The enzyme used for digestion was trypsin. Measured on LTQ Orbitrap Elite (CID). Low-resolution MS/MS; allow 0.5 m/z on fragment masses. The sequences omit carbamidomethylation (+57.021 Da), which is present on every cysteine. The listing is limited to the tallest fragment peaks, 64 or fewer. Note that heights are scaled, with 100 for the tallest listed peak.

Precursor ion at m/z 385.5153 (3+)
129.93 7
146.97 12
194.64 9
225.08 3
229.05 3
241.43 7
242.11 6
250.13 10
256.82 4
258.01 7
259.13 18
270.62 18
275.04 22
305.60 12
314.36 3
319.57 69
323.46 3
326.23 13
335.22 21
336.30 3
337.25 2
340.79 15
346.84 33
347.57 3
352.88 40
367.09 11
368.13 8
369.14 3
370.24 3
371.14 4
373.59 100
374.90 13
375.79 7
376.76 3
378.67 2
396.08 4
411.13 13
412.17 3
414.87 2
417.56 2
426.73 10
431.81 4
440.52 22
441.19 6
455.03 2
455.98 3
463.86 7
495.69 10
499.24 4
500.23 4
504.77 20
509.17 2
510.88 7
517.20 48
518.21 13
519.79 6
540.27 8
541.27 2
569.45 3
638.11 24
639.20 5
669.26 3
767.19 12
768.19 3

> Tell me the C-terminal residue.
It is lysine (K).

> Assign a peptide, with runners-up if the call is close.
#1 DLS[+79.9663]LEEIQK (confidence 0.99)

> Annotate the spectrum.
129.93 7 y1-NH3
146.97 12 y1
194.64 9 y3²⁺
225.08 3 ?
229.05 3 b2
241.43 7 ?
242.11 6 ?
250.13 10 y4-H2O²⁺
256.82 4 ?
258.01 7 y2-NH3
259.13 18 y4²⁺
270.62 18 b5-H3PO4²⁺
275.04 22 y2
305.60 12 ?
314.36 3 ?
319.57 69 b5²⁺
323.46 3 ?
326.23 13 ?
335.22 21 b6-H3PO4²⁺
336.30 3 ?
337.25 2 ?
340.79 15 ?
346.84 33 ?
347.57 3 ?
352.88 40 precursor-H3PO4³⁺
367.09 11 ?
368.13 8 ?
369.14 3 ?
370.24 3 ?
371.14 4 ?
373.59 100 ?
374.90 13 ?
375.79 7 ?
376.76 3 ?
378.67 2 ?
396.08 4 b3
411.13 13 b4-H3PO4
412.17 3 b4-H3PO4 iso1
414.87 2 ?
417.56 2 ?
426.73 10 ?
431.81 4 ?
440.52 22 b7²⁺
441.19 6 ?
455.03 2 ?
455.98 3 ?
463.86 7 ?
495.69 10 b8-H2O²⁺
499.24 4 ?
500.23 4 ?
504.77 20 b8²⁺
509.17 2 b4
510.88 7 ?
517.20 48 y4
518.21 13 y4 iso1
519.79 6 ?
540.27 8 ?
541.27 2 ?
569.45 3 ?
638.11 24 b5
639.20 5 b5 iso1
669.26 3 b6-H3PO4
767.19 12 b6
768.19 3 b6 iso1